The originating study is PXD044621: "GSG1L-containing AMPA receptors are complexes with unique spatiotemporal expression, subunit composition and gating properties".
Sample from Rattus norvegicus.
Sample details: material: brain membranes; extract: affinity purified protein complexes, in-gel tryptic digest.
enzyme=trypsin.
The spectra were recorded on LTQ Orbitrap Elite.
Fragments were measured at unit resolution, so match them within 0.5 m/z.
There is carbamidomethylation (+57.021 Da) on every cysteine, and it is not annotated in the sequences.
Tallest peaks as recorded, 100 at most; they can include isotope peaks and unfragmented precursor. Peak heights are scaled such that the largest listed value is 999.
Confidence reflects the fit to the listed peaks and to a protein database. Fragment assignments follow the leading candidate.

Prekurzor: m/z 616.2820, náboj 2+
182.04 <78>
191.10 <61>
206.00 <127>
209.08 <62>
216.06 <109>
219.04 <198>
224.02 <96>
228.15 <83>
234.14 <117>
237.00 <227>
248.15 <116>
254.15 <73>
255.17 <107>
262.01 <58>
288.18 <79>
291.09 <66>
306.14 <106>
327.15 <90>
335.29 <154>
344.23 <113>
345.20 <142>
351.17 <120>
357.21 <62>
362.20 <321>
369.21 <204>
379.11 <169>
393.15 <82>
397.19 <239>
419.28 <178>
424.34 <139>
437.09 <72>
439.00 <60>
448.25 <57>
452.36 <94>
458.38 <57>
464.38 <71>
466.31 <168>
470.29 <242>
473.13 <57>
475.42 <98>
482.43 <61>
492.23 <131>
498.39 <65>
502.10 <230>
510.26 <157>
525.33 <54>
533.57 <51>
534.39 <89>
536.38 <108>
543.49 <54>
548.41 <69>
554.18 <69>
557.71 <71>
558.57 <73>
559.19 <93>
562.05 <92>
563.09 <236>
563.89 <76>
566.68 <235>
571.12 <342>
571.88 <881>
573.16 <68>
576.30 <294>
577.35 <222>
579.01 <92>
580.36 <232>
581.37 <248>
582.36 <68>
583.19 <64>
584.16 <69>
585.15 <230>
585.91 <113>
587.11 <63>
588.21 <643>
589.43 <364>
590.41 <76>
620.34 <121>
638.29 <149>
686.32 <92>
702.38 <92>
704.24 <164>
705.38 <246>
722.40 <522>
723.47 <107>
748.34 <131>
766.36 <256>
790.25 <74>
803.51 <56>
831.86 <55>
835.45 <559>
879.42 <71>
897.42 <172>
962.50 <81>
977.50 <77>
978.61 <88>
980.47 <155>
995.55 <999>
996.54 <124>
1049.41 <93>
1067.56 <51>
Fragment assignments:
209.08,a2
219.04,b2-H2O
234.14,y2
237.00,b2
335.29,y3
369.21,a3
379.11,b3-H2O
397.19,b3
448.25,y4-H2O
466.31,y4
492.23,b4-H2O
498.39,y8(2+)
510.26,b4
576.30,y5-H2O
620.34,b5-H2O
638.29,b5
705.38,y6-NH3
722.40,y6
723.47,y6 isotope
748.34,b6-H2O
766.36,b6
835.45,y7
879.42,b7-H2O
897.42,b7
977.50,y8-H2O
980.47,b8-H2O
995.55,y8
996.54,y8 isotope
1067.56,b9-H2O
Peptide call: (+27.99)-AHCIQQMTSK (prob. 0.85)
Mods: formylation on the N-terminus | Formula: C49H82N16O17S2 | Monoisotopic mass: 1230.5485 Da | Matched intensity: 39% | Backbone bonds with an ion: 7 of 9 | Neutral mass: 1230.549 Da